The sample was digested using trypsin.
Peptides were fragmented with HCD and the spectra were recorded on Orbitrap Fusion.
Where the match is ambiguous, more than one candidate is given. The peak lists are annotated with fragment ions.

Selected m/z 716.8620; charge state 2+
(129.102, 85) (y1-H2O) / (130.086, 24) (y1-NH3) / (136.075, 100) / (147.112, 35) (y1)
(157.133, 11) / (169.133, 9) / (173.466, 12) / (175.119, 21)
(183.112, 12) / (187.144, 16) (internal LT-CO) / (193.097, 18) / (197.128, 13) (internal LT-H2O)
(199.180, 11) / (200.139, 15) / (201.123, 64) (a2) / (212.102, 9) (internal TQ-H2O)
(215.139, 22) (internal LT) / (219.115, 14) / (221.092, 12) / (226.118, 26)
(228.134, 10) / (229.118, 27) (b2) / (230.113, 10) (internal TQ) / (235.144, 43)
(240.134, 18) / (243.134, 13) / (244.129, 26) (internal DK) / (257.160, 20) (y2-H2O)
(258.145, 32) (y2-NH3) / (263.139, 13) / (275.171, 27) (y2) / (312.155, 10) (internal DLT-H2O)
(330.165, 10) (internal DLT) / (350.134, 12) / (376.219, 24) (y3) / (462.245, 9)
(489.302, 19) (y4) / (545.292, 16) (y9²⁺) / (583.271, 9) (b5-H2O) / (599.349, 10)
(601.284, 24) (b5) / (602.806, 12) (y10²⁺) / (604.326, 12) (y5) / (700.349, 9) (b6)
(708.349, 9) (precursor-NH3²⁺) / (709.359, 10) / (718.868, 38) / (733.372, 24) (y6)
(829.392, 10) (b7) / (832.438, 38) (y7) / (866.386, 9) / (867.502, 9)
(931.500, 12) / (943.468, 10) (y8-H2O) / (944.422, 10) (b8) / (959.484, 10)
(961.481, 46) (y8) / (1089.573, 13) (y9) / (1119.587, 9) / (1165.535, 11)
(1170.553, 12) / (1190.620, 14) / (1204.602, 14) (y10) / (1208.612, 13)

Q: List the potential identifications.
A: DLDKEVEDLTQK
P(correct): 0.99
Not ruled out: none found

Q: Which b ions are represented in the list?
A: b2, b5, b6, b7 and b8.

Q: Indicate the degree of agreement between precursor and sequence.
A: The expected m/z is 716.8619, making the error +0.1 ppm.

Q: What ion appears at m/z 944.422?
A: The ion b8 gives the peak at m/z 944.422; it corresponds to the first 8 residues (DLDKEVED), charge 1+.

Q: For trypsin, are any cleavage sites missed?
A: 1, on the C-terminal side of K4.